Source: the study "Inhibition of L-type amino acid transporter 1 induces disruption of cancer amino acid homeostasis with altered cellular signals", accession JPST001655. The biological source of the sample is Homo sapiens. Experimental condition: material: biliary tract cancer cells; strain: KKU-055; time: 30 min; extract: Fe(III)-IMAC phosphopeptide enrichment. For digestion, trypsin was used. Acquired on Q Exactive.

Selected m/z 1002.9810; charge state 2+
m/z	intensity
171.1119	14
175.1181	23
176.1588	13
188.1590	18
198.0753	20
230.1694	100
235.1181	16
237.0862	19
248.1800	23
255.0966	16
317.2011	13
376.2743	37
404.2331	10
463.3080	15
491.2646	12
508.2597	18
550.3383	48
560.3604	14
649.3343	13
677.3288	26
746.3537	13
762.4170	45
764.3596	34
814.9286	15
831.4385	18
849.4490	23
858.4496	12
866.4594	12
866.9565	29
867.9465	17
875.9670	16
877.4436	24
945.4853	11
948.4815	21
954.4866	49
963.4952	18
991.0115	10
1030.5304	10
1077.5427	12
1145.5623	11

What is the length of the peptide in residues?
It has 15 residues.

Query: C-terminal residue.
That is lysine (K).

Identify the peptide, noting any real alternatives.
(+229.16)-SSSGESLAQS(+79.97)PDSSK(+229.16)
ID confidence: almost certain
Next best: none close

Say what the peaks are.
cleaved tag 230.1694 | y3 550.3383 | y5 762.4170 | y1 376.2743 | b6 764.3596 | b5 677.3288 | b7 877.4436 | a7 849.4490 | b8 948.4815 | y6-H3PO4 831.4385 | y2 463.3080 | a5 649.3343 | b6-H2O 746.3537 | b1 317.2011 | b3 491.2646 | b10-H3PO4 1145.5623 | b2 404.2331 | y8-H3PO4 1030.5304

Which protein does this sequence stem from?
Serine-rich coiled-coil domain-containing protein 2 (CCSER2, Q9H7U1), residues 197 to 211.

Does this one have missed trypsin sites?
Zero missed sites.